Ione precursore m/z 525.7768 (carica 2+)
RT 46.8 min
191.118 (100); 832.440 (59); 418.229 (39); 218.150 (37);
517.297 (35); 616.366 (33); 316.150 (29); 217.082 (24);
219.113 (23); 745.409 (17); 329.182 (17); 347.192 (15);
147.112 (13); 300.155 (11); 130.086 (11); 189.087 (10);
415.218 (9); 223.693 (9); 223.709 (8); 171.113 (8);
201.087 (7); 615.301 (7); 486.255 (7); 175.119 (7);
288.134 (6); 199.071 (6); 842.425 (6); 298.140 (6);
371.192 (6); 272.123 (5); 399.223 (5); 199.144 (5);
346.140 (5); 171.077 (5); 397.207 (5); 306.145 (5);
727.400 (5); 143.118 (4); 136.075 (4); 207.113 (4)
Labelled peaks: y1-NH3 = 130.086, int. VA-CO = 143.118, y1 = 147.112, int. VA = 171.113, int. SE-CO = 189.087, a2 = 191.118, int. SE-H2O = 199.071, int. VV = 199.144, int. AE = 201.087, int. SE = 217.082, y2 = 218.150, b2 = 219.113, int. AEA = 272.123, b3-H2O = 288.134, int. SEV-H2O = 298.140, int. VAE = 300.155, b3 = 306.145, int. SEV = 316.150, y3-H2O = 329.182, y3 = 347.192, int. VAEA = 371.192, int. EVVA = 399.223, int. SEVV = 415.218, y4 = 418.229, y5 = 517.297, y6 = 616.366, y7-H2O = 727.400, y7 = 745.409, y8 = 832.440
Proposed peptide: AFSEVVAEAK
Estimated confidence: 0.99
Also possible: none in contention
Mods: none
Formula: C47H75N11O16
Calculated mass: 1049.5393 Da
Precursor mass error: -0.3 ppm
Matched intensity: 89%
Cleavages seen: 8 of 9
Organism: Cajanus cajan

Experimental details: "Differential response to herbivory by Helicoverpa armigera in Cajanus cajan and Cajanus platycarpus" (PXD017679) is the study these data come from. The analysed material came from Cajanus cajan. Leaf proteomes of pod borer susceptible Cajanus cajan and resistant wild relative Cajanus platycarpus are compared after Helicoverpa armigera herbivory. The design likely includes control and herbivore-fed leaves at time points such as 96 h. Conditions of this sample: material: leaf. Digestion of the proteins employed trypsin. Note that the instrument was Q Exactive HF.